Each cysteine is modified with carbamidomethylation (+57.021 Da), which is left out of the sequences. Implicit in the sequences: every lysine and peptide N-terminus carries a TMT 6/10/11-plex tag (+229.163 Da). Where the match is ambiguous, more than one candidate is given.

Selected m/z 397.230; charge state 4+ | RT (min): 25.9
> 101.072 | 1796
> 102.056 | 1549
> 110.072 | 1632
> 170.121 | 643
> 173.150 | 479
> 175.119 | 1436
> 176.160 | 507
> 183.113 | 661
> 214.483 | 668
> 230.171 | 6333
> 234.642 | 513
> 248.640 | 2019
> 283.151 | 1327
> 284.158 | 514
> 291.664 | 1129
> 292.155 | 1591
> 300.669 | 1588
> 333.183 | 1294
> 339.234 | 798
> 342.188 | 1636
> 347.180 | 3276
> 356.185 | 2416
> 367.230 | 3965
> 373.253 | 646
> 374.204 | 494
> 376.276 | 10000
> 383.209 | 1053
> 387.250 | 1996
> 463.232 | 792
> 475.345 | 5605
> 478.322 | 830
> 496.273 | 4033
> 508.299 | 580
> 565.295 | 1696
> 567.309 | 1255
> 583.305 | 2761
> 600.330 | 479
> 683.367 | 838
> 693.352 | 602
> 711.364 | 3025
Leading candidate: HESQVDSVVK
How sure: 99%
Modified residues: only the fixed ones
Calculated mass: 1584.8877 Da
Share of listed intensity explained: 75%
Bonds covered: 7 of 9
From protein: Receptor expression-enhancing protein 5 (Reep5, Q60870)
Observed mass: 1584.891 Da
Residues whose order the peaks leave open: V5-D6, S7-V8
Ion assignments:
| m/z | ion |
|---|---|
| 376.276 | y_1 |
| 475.345 | y_2 |
| 367.230 | b_1 |
| 496.273 | b_2 |
| 248.640 | b_2 2+ |
| 583.305 | b_3 |
| 292.155 | b_3 2+ |
| 711.364 | b_4 |
| 356.185 | b_4 2+ |
| 463.232 | b_6 2+ |
| 565.295 | b_3-H2O |
| 283.151 | b_3-H2O 2+ |
| 693.352 | b_4-H2O |
| 347.180 | b_4-H2O 2+ |
| 339.234 | a_1 |
| 683.367 | a_4 |
| 101.072 | imm. Q |
| 102.056 | imm. E |
| 110.072 | imm. H |
| 230.171 | tag ion |

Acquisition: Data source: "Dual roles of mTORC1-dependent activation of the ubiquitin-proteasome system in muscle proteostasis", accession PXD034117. Source organism: Mus musculus. Recorded for this sample: material: skeletal muscle. The sample was digested using trypsin. Measurements were performed with Q Exactive HF as the instrument.